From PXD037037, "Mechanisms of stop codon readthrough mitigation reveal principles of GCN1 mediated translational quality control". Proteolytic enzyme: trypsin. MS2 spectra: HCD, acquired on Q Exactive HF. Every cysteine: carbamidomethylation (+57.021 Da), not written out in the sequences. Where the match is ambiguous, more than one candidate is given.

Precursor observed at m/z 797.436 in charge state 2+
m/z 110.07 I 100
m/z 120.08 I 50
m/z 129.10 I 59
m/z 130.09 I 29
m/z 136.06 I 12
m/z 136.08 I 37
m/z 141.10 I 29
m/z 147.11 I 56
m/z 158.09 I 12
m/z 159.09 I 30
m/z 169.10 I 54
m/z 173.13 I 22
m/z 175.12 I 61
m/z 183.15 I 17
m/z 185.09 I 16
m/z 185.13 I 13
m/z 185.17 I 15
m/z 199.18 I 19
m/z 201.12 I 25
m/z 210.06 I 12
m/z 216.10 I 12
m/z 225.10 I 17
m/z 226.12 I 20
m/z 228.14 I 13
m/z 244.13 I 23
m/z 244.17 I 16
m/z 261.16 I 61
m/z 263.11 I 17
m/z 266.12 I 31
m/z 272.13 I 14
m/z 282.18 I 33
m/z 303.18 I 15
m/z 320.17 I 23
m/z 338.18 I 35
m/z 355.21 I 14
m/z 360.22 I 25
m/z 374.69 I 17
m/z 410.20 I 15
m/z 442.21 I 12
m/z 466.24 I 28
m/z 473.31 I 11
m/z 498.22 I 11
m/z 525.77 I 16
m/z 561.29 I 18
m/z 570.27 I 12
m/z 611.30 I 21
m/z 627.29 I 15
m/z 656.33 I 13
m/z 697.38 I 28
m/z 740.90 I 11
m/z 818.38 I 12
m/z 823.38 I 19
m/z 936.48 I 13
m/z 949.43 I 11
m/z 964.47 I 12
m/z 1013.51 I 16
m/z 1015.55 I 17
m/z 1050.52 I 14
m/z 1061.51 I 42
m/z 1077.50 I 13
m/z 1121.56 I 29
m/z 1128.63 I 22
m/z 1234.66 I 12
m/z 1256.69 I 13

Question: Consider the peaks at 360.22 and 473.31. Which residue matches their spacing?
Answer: Delta = 113.09; match: leucine or isoleucine (L/I) (residue mass 113.08).

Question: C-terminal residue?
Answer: Lysine, i.e. K.

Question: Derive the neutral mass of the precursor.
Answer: 1592.857 Da, found by subtracting 1.00728 from the m/z and multiplying the difference by 2.

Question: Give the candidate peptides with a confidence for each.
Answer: LSHQLDEINALVNK
Chance of being right: 0.99

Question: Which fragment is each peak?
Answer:
Imm-H: 110.07
y2: 261.16
y1-H2O: 129.10
y1: 147.11
b3: 338.18
internal HQ: 266.12
y1-NH3: 130.09
b10: 1121.56
b4: 466.24
y12²⁺: 697.38
b2: 201.12
y3: 360.22
b3-H2O: 320.17
y2-NH3: 244.13
y10: 1128.63
a2: 173.13
b7: 823.38
b10²⁺: 561.29
internal SH: 225.10
y9: 1015.55
b9²⁺: 525.77
b9: 1050.52
internal IN: 228.14
y11: 1256.69
internal AL: 185.13
b8: 936.48
b11: 1234.66
y4: 473.31
y13²⁺: 740.90

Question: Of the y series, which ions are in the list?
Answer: y1, y2, y3, y4, y9, y10, y11, y12 and y13.

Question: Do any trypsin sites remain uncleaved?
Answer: No site was missed.